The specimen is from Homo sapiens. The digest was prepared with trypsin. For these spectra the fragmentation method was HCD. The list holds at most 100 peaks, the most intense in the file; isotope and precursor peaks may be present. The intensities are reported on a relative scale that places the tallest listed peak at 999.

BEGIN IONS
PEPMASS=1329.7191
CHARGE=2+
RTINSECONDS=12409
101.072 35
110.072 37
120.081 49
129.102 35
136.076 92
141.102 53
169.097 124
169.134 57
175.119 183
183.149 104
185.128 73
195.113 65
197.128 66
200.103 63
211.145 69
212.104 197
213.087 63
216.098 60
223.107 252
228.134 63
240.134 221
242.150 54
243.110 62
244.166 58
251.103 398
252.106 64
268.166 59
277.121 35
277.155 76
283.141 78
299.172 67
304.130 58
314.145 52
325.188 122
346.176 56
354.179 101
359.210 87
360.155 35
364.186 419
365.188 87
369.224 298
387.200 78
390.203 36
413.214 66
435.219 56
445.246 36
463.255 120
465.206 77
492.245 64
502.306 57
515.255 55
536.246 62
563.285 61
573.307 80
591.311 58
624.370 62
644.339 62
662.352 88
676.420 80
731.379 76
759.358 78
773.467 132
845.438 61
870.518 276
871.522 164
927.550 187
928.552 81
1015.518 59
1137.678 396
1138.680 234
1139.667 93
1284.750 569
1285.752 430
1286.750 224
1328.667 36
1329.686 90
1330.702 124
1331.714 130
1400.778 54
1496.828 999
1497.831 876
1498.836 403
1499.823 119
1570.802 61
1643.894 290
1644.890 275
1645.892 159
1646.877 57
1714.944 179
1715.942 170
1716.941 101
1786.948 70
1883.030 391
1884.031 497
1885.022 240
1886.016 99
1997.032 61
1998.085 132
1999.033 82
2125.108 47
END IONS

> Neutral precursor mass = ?
It comes to 2657.424 Da, via (m/z − 1.00728) × 2.

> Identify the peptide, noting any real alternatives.
#1 SYLVAGANPAAFPDFPLGPPPPLPPR 99%

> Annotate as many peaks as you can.
y1	175.119
y3	369.224
y6	676.420
y7	773.467
y8	870.518
y9	927.550
y11	1137.678
y12	1284.750
y14	1496.828
y15	1643.894
y16	1714.944
y18	1883.030
y19	1997.032
y21	2125.108
b2	251.103
b3	364.186
b4	463.255
b6	591.311
b7	662.352
b11	1015.518
b3-H2O	346.176
b4-H2O	445.246
b6-H2O	573.307
b7-H2O	644.339
b8-NH3	759.358
a2	223.107
int. PA-CO	141.102
int. PA	169.097
int. PL-CO	183.149
int. PP	195.113
int. AGA	200.103
int. PL	211.145
int. NP	212.104
int. PD	213.087
int. VAG	228.134
int. PAA	240.134
int. GAN	243.110
int. PLG	268.166
int. YL	277.155
int. ANP	283.141
int. VAGA	299.172
int. AGAN	314.145
int. ANPA	354.179
int. FPD	360.155
int. PAAF	387.200
int. PPPPL	502.306
F immonium	120.081
Y immonium	136.076
b2 isotope	252.106
b3 isotope	365.188
y8 isotope	871.522
y9 isotope	928.552
y11 isotope	1138.680
y12 isotope	1285.752
y12 2nd isotope	1286.750
y14 isotope	1497.831
y14 2nd isotope	1498.836
y15 isotope	1644.890
y15 2nd isotope	1645.892
y16 isotope	1715.942
y16 2nd isotope	1716.941
y18 isotope	1884.031
y18 2nd isotope	1885.022
y18 3rd isotope	1886.016

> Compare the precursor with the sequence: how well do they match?
Compared with the calculated m/z (1329.7076), the error amounts to +8.7 ppm.

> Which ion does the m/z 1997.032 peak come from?
For m/z 1997.032, the assignment is y19: the last 19 residues (NPAAFPDFPLGPPPPLPPR), charge 1+.

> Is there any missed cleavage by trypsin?
No missed cleavages.

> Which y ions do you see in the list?
y1, y3, y6, y7, y8, y9, y11, y12, y14, y15, y16, y18, y19 and y21.